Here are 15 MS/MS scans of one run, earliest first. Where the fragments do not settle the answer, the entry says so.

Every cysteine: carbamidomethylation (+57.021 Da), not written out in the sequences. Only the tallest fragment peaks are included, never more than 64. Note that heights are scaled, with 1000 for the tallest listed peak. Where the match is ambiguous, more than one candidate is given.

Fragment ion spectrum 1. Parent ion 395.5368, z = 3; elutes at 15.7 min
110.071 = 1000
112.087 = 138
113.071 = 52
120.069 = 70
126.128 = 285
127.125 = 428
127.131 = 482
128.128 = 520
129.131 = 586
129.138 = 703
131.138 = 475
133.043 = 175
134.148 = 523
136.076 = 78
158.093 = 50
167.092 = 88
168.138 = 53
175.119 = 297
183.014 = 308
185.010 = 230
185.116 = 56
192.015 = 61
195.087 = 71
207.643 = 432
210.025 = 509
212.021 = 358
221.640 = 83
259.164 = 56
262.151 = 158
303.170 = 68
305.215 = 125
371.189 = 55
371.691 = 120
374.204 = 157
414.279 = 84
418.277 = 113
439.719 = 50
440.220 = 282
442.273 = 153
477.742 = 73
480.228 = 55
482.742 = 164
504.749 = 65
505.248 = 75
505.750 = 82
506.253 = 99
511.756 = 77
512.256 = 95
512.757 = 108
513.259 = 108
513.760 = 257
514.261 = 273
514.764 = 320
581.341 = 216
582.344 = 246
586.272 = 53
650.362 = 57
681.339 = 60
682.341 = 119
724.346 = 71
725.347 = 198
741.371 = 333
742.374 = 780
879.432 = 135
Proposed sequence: unknown

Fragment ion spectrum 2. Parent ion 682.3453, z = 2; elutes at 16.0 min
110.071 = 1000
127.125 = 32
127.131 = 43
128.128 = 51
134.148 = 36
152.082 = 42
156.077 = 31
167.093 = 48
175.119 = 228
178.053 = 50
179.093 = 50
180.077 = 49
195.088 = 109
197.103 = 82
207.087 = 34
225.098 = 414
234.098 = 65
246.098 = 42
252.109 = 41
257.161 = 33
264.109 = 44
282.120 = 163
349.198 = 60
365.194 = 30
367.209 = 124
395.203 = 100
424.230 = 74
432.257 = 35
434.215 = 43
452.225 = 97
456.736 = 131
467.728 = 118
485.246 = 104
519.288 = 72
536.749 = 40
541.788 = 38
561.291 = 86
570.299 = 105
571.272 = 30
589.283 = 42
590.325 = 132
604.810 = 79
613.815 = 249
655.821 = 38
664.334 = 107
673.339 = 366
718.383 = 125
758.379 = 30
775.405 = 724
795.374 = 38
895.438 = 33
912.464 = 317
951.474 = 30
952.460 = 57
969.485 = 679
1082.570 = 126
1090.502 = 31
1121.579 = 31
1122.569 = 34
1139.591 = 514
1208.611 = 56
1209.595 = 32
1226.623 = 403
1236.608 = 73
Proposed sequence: no confident match

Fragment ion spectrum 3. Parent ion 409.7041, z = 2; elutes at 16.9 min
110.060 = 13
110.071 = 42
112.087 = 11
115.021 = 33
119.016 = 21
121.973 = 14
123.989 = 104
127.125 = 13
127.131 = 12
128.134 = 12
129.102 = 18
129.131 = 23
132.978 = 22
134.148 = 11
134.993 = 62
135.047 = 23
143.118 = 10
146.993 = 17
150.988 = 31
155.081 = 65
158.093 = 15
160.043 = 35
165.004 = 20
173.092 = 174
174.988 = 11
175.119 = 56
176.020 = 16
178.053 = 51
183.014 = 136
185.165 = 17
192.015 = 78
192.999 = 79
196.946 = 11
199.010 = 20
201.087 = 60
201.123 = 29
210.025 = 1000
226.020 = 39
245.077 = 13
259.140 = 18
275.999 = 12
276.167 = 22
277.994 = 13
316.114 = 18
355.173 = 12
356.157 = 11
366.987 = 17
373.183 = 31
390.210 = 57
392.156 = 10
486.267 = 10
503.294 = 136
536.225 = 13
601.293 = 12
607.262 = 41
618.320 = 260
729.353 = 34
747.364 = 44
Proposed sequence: AEDLNTR, probability 0.95
Bond coverage: 6 of 6
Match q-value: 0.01
Protein: Transmembrane emp24 domain-containing protein 7 (Tmed7, D3YZZ5)
Protein's organism: Mus musculus
Peaks accounted for: 618.320 is y5+ | 173.092 is a2+ | 503.294 is y4+ | 201.087 is b2+ | 390.210 is y3+ | 175.119 is y1+ | 747.364 is y6+ | 729.353 is y6-H2O+ | 373.183 is y3-NH3+ | 276.167 is y2+ | 259.140 is y2-NH3+ | 316.114 is b3+ | 158.093 is y1-NH3+ | 601.293 is y5-NH3+ | 112.087 is imm. R-NH3 | 486.267 is y4-NH3+

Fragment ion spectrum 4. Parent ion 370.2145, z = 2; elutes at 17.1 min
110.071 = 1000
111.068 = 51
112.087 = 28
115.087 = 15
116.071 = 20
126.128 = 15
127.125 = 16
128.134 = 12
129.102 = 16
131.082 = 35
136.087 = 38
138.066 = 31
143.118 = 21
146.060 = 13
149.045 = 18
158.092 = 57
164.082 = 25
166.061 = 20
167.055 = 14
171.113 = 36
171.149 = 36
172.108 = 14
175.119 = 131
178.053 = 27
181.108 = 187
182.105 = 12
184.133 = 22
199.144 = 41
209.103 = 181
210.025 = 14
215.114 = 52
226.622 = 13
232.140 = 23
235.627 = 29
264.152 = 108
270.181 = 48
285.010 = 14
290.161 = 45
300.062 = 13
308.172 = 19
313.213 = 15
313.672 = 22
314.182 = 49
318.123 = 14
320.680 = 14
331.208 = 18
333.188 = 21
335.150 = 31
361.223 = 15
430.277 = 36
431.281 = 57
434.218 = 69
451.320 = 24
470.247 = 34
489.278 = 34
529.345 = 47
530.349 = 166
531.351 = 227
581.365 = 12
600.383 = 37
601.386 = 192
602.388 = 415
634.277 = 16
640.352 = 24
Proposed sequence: VGLHTGR, probability 0.50
Peaks accounted for: 110.071 is imm. H | 175.119 is y1+ | 158.092 is y1-NH3+ | 215.114 is y2-NH3+ | 270.181 is b3+ | 470.247 is y4+ | 235.627 is y4++ | 112.087 is imm. R-NH3 | 640.352 is y6+ | 232.140 is y2+ | 333.188 is y3+ | 129.102 is a2+ | 320.680 is y6++ | 226.622 is y4-H2O++
Probably mixed in: HAVVVGR (2+), giving 209.103 is b2+ | 308.172 is b3+ | 331.208 is y3+ | 430.277 is y4+ | 529.345 is y5+ | 600.383 is y6+

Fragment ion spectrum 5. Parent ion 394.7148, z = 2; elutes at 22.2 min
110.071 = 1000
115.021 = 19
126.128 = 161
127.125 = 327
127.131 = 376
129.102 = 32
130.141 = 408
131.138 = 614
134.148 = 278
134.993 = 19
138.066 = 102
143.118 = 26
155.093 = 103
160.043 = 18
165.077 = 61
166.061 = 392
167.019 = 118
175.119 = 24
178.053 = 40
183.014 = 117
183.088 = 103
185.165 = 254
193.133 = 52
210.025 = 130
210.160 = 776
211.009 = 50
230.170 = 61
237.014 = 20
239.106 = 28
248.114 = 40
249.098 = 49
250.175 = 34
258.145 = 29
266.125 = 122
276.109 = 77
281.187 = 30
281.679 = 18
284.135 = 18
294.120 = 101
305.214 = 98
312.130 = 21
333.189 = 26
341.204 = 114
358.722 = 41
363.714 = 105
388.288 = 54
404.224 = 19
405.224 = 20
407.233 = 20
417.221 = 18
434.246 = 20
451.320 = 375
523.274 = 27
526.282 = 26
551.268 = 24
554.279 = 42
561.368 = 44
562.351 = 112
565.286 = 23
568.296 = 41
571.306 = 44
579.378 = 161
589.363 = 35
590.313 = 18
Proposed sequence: unknown

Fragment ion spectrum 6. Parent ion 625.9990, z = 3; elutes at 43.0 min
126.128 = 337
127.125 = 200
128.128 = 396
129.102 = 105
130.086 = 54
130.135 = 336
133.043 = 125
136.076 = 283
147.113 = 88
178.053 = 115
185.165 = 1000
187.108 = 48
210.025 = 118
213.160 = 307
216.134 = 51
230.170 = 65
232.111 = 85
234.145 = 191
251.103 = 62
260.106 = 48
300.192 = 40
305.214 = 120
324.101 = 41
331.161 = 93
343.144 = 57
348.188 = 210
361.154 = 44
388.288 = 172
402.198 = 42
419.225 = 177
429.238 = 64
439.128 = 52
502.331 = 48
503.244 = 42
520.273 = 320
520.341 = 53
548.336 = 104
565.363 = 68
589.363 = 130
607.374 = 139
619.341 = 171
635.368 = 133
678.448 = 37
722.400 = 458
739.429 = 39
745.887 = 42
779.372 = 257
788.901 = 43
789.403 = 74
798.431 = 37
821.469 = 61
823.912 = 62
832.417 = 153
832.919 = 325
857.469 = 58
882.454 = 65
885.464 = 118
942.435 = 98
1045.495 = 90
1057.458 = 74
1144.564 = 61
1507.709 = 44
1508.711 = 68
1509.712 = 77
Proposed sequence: unidentified

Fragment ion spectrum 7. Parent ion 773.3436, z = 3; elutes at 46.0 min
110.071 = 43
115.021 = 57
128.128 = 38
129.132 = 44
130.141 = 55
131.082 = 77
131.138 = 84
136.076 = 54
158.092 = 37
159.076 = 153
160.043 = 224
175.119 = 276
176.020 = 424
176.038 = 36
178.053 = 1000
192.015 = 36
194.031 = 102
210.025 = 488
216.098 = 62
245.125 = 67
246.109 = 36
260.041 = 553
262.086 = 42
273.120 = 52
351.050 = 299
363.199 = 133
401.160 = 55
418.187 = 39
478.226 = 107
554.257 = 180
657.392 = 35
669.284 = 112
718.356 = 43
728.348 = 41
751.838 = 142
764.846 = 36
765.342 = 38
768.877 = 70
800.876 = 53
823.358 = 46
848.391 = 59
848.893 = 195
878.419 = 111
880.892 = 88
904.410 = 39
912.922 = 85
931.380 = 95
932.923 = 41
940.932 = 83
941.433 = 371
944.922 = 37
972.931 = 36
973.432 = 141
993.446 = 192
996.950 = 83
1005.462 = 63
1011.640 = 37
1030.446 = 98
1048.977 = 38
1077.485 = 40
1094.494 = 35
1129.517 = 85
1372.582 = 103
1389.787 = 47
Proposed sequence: TGSQGQCTQVRVEFM[+15.9949]DDTSR, probability 0.80
Peaks accounted for: 175.119 is y1+ | 159.076 is b2+ | 363.199 is y3+ | 478.226 is y4+ | 940.932 is y16-CH4SO++ | 131.082 is a2+ | 245.125 is y2-NH3+ | 823.358 is y7-CH4SO+ | 158.092 is y1-NH3+ | 246.109 is b3+ | 972.931 is y16++
Probably mixed in: TCRVVFDDTYDR (2+), giving 262.086 is b2+ | 418.187 is b3+ | 554.257 is y4+ | 669.284 is y5+ | 878.419 is b7+ | 931.380 is y7+ | 993.446 is b8+ | 1030.446 is y8+ | 1094.494 is b9+ | 1129.517 is y9+ | 1372.582 is b11+

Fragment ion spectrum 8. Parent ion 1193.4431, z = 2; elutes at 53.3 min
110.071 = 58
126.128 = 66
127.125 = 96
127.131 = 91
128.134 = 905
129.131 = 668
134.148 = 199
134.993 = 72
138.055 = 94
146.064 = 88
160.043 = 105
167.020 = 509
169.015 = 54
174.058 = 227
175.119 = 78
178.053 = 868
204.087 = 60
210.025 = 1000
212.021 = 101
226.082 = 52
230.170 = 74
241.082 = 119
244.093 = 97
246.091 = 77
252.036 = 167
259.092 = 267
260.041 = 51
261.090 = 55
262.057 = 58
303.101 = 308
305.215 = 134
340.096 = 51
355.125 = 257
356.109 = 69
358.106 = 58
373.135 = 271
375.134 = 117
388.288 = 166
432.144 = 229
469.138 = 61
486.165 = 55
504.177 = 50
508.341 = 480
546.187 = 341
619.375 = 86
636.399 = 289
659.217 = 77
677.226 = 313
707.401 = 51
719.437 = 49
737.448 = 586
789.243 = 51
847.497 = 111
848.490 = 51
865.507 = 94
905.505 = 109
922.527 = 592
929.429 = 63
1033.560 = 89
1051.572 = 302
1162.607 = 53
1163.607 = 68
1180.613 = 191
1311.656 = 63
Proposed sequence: unknown

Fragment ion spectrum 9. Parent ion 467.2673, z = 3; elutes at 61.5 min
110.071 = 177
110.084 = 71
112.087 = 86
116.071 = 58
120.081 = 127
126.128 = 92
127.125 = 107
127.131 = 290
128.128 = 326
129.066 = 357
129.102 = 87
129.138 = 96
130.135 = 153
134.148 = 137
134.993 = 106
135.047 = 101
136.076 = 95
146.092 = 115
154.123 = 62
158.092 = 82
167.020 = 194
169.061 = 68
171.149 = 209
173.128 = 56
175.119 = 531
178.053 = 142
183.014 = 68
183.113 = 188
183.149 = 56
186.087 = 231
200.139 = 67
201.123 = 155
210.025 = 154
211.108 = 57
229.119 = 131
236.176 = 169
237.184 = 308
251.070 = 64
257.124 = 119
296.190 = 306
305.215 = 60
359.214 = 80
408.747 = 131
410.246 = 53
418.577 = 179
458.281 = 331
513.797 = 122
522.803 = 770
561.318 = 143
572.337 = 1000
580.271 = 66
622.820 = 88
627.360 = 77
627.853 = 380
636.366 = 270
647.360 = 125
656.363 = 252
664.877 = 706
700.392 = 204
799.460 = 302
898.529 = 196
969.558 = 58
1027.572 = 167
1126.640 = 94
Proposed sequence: AGQVEVVRCLLR, probability 0.99
Bond coverage: 9 of 11
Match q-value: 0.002
Protein: Ankyrin-2 (Ank2, Q8C8R3)
Protein's organism: Mus musculus
Peaks accounted for: 572.337 is y9++ | 522.803 is y8++ | 664.877 is y11++ | 175.119 is y1+ | 627.853 is y10-NH3++ | 129.066 is b2+ | 458.281 is y7++ | 799.460 is y6-NH3+ | 636.366 is y10++ | 656.363 is y11-NH3++ | 186.087 is internal-GQ | 700.392 is y5-NH3+ | 898.529 is y7-NH3+ | 1027.572 is y8-NH3+ | 201.123 is internal-VE-CO | 561.318 is y4+ | 229.119 is internal-VE | 408.747 is y6++ | 513.797 is y8-H2O++ | 257.124 is b3+ | 1126.640 is y9-NH3+ | 112.087 is imm. R-NH3 | 158.092 is y1-NH3+ | 359.214 is y5++ | 627.360 is y10-H2O++ | 211.108 is internal-VE-H2O

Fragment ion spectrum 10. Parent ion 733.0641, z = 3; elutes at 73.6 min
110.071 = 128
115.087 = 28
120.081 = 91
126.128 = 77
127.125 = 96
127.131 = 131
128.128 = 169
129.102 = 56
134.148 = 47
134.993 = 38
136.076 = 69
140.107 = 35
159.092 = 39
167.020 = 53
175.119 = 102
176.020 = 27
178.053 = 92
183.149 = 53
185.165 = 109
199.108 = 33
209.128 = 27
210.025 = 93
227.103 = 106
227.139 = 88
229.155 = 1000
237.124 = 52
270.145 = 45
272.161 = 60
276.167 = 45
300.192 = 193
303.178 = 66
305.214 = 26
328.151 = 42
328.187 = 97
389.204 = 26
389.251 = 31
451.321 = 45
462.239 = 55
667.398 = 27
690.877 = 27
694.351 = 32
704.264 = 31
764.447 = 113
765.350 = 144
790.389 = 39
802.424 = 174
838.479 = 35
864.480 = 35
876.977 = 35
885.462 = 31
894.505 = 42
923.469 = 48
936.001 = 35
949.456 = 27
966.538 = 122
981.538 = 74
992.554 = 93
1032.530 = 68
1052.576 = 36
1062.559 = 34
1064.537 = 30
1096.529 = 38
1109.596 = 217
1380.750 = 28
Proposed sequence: IPRGQENQLVALIPYSDQR, probability 0.75
Peaks accounted for: 765.350 is y6+ | 175.119 is y1+ | 136.076 is imm. Y | 303.178 is y2+ | 462.239 is b8++ | 183.149 is a2+ | 923.469 is b8+ | 1062.559 is y9+ | 389.204 is b7-H2O++

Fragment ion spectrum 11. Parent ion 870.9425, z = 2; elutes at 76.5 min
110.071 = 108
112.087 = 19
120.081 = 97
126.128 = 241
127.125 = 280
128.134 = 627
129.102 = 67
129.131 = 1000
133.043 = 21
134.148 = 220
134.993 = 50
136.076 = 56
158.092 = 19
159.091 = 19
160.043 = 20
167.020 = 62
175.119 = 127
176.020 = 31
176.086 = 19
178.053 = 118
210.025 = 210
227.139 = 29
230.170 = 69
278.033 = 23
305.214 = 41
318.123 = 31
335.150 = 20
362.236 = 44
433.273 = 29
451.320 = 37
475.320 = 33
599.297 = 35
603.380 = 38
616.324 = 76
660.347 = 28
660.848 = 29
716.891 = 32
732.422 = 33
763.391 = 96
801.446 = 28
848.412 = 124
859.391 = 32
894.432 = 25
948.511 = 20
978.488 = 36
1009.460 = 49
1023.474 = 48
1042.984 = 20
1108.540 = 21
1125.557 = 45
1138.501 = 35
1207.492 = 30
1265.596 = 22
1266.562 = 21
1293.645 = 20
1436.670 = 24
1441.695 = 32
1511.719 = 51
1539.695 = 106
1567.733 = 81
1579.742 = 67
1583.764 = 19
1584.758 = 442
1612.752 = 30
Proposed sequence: no peptide assigned

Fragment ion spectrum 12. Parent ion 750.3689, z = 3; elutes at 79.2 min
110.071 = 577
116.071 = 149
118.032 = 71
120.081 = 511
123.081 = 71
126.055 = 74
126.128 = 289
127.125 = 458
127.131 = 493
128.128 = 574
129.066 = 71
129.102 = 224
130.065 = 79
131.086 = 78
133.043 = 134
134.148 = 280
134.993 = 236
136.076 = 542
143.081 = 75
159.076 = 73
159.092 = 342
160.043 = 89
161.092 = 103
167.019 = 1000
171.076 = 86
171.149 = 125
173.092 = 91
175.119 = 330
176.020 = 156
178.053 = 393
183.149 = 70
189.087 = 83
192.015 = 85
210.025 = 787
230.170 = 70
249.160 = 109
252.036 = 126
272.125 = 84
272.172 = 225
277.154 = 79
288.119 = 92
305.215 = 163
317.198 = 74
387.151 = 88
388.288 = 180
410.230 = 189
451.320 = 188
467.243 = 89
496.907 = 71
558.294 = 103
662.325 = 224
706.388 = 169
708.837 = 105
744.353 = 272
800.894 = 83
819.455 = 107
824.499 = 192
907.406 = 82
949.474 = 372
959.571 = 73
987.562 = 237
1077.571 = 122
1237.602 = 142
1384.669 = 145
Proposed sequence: STTGEIYLFCKGADSSIFPR, probability 0.90
Bond coverage: 8 of 19
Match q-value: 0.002
Peaks accounted for: 136.076 is imm. Y | 120.081 is imm. F | 949.474 is y9+ | 175.119 is y1+ | 272.172 is y2+ | 706.388 is y6+ | 1384.669 is y12+ | 1237.602 is y11+ | 133.043 is imm. C(cam) | 1077.571 is y10+ | 161.092 is a2+ | 288.119 is internal-TGE | 171.076 is b2-H2O+ | 272.125 is b3-H2O+ | 189.087 is b2+

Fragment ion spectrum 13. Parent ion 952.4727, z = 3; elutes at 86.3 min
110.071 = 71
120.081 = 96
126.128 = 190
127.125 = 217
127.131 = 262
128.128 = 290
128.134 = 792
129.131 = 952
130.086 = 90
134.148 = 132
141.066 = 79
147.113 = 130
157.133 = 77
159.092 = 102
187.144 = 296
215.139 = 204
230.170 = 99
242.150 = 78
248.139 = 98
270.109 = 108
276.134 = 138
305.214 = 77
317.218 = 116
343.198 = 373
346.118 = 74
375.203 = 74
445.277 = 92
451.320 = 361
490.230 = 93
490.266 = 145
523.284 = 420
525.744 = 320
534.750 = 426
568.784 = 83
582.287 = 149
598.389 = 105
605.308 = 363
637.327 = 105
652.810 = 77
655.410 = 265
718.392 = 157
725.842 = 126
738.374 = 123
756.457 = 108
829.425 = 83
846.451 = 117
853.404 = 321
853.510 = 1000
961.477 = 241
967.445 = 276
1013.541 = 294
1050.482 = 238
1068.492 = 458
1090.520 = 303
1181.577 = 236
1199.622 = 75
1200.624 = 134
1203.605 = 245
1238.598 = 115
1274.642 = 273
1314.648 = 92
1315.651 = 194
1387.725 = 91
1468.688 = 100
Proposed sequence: unidentified

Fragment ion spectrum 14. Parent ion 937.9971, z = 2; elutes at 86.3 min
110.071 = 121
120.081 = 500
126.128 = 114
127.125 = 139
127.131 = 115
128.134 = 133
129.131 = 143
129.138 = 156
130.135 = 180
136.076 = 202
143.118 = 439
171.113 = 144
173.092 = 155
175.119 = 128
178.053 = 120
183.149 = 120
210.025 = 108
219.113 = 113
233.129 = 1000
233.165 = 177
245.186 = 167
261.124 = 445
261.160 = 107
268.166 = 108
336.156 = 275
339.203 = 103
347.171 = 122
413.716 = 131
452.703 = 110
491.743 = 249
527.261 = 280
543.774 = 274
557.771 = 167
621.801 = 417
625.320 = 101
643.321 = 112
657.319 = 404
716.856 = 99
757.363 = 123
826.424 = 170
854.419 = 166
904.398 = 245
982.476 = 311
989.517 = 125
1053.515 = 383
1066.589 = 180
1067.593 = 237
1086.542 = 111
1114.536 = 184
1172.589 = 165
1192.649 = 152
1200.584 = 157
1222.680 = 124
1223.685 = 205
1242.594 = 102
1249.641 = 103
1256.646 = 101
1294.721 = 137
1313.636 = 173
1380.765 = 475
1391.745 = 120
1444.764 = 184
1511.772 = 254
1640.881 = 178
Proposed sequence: no peptide assigned

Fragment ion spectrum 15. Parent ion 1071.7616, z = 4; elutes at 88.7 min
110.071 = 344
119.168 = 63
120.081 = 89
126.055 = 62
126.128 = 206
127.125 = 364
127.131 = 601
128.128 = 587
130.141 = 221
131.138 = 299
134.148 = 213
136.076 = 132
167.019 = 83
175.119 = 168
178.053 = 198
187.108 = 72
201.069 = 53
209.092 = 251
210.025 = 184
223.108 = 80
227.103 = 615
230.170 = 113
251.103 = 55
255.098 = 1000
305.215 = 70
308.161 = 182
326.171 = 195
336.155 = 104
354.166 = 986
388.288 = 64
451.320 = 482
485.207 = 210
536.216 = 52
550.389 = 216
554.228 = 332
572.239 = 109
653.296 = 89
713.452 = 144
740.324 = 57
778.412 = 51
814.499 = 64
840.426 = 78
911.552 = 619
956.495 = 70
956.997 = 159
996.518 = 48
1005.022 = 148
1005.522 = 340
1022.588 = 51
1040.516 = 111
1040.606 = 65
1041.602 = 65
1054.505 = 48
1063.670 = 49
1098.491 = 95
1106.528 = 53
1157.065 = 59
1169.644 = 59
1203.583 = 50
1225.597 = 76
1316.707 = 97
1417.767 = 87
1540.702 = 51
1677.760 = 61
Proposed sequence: unassigned

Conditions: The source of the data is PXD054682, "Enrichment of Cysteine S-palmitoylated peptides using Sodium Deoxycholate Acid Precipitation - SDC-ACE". Species in the dataset: Acyrthosiphon pisum and Mus musculus. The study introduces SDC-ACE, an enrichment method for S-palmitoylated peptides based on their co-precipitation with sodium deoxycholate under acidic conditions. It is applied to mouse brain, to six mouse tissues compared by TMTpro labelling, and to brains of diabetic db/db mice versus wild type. Carbonate membrane enrichment, NEM blocking of free cysteines, Lys-C/trypsin digestion, TMTpro labelling, SDC acid precipitation, DTT de-palmitoylation and iodoacetamide alkylation, high-pH RP fractionation into 20 fractions; nanoLC C18, Orbitrap Exploris 480, HCD. Sample details: material: tissue membrane protein fraction (pooled TMT mix of six tissues); tmt channels: kidney, heart, brain, liver, brown adipose tissue, white adipose tissue (2 replicates each), tissue mixture; extract: SDC-ACE enriched de-palmitoylated peptides; method: TMTpro labelling, high pH RP fractionation, Orbitrap Exploris 480, HCD; fraction: high pH fraction 01. For digestion, trypsin was used. These are HCD spectra.